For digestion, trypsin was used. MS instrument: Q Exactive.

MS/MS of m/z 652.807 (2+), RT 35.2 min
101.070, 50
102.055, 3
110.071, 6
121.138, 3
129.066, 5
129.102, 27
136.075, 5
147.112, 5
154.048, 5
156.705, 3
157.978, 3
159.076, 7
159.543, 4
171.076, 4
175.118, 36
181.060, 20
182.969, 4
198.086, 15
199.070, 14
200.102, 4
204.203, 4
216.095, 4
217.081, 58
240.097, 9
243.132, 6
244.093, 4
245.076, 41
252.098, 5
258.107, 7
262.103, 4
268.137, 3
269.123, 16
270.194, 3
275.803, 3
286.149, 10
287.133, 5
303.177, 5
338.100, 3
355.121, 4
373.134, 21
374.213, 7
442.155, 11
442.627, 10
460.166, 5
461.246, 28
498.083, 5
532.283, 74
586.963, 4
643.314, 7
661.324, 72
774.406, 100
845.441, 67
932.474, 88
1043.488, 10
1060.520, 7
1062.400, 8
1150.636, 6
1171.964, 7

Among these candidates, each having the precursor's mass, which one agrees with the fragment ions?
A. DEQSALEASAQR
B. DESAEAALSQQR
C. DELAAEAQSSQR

A. How many b and y ions match? 12 for A, 4 for B and 4 for C.

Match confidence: near certain, 99%
Matched peaks: 101.070 imm Q, 102.055 imm E, 159.076 SA internal, 175.118 y1, 198.086 QS-H2O internal, 200.102 AQ internal, 216.095 QS internal, 217.081 a2, 240.097 EQ-H2O internal, 243.132 LE internal, 245.076 b2, 258.107 EQ internal, 269.123 QSA-H2O internal, 286.149 y2-NH3, 287.133 QSA internal, 303.177 y2, 355.121 b3-H2O, 373.134 b3, 374.213 y3, 442.155 b4-H2O, 460.166 b4, 461.246 y4, 532.283 y5, 643.314 y6-H2O, 661.324 y6, 774.406 y7, 845.441 y8, 932.474 y9